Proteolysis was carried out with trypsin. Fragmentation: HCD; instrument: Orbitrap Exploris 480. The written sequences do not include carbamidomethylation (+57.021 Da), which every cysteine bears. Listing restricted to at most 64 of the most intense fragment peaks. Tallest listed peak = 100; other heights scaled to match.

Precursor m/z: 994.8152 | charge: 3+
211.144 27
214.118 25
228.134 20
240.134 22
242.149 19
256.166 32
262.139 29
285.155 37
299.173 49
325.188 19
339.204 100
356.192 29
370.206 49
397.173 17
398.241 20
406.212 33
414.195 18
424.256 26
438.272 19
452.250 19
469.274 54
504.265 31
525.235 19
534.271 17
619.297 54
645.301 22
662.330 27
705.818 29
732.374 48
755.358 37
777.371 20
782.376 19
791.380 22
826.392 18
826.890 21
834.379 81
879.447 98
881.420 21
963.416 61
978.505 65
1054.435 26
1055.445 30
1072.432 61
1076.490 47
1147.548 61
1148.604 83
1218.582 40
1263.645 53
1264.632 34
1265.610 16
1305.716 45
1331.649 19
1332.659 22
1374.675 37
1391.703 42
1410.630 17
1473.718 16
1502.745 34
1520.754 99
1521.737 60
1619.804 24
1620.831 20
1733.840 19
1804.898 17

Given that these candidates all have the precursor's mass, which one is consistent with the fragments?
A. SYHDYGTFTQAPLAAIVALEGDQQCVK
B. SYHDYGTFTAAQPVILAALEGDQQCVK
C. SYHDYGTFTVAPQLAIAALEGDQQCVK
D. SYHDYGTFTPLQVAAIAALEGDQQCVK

D
b and y ions matched: 9 for A, 12 for B, 12 for C and 16 for D.

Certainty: confident, 99%
Assigned peaks:
VAA internal	242.149
AAI internal	256.166
QVA internal	299.173
PLQ internal	339.204
QVAA internal	370.206
y3	406.212
PLQV internal	438.272
y4	534.271
y5-NH3	645.301
y5	662.330
b12++	705.818
b13++	755.358
y6	777.371
b15++	826.392
b15++ isotope	826.890
y7	834.379
y8	963.416
b9-H2O	1054.435
b9-H2O isotope	1055.445
b9	1072.432
y9	1076.490
y10	1147.548
y11	1218.582
y12	1331.649
y12 isotope	1332.659
b12	1410.630
y14	1473.718